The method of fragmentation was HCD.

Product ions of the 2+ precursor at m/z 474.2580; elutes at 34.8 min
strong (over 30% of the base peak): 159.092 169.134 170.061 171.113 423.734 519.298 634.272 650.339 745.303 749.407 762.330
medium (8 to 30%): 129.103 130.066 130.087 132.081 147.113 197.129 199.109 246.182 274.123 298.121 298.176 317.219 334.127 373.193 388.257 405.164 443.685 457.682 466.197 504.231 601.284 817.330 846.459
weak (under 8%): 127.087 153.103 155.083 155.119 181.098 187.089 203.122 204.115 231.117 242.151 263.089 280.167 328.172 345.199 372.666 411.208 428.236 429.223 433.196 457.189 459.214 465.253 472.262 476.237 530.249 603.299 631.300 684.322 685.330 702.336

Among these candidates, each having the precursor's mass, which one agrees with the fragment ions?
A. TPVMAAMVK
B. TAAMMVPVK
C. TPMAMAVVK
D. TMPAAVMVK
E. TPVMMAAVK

Candidate E: TPVMMAAVK.

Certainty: almost certain, 99%
Peak identities:
- 147.113: y1
- 246.182: y2
- 317.219: y3
- 388.257: y4
- 519.298: y5
- 650.339: y6
- 749.407: y7
- 846.459: y8
- 423.734: y8²⁺
- 199.109: b2
- 298.176: b3
- 429.223: b4
- 631.300: b6
- 702.336: b7
- 129.103: y1-H2O
- 130.087: y1-NH3
- 181.098: b2-H2O
- 280.167: b3-H2O
- 411.208: b4-H2O
- 684.322: b7-H2O
- 171.113: a2
- 603.299: a6
- 465.253: p-H2O²⁺
- 169.134: internal-PV-CO
- 197.129: internal-PV
- 203.122: internal-VM-CO
- 231.117: internal-VM
- 242.151: internal-AAV
- 263.089: internal-MM
- 274.123: internal-MAA
- 328.172: internal-PVM
- 334.127: internal-MMA
- 373.193: internal-MAAV
- 405.164: internal-MMAA
- 433.196: internal-VMMA
- 459.214: internal-PVMM
- 530.249: internal-PVMMA
- 601.284: internal-PVMMAA